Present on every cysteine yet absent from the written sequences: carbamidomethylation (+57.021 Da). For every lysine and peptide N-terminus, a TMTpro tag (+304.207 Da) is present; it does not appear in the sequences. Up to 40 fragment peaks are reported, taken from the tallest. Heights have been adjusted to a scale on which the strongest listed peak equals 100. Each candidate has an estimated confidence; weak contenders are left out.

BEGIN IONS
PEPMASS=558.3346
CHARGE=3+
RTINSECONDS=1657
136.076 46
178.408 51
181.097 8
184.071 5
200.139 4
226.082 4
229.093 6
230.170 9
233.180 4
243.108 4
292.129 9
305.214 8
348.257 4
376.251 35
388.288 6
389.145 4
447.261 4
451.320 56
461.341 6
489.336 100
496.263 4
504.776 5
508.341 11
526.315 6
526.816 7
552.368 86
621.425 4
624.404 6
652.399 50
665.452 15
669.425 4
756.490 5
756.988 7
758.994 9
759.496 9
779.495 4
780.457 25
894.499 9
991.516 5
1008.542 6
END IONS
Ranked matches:
- AIYQNNLTK, probability 99%
PTMs: only the fixed ones; Elemental formula: C63[13C]14H127N15[15N]4O21; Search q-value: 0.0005; Protein: Glutathione reductase, mitochondrial (GSR, P00390); Protein positions: 156-164; Taxon: Homo sapiens; Neutral mass: 1671.982 Da; Residues the ladder does not order: none
Matched peaks: 136.076 imm(Y), 229.093 internal NN, 243.108 internal QN, 292.129 internal YQ, 305.214 whole tag, 348.257 a1, 376.251 b1, 451.320 y1, 461.341 a2, 489.336 b2, 552.368 y2, 624.404 a3, 652.399 b3, 665.452 y3, 779.495 y4, 780.457 b4, 894.499 b5, 991.516 b6-NH3, 1008.542 b6

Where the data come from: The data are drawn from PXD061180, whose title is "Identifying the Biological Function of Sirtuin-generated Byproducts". Sampled organism(s): Homo sapiens. The sample: strain: HCT116; material: cell lysate; extract: soluble fraction after 48-58 °C heat gradient; multiplexed treatments: water control, O-acetyl-ADP-ribose, ADP-ribose, nicotinamide, NAD, AMP (1 mM each). The proteins underwent trypsin digestion. The instrument was Orbitrap Fusion Lumos, and the fragmentation method was HCD.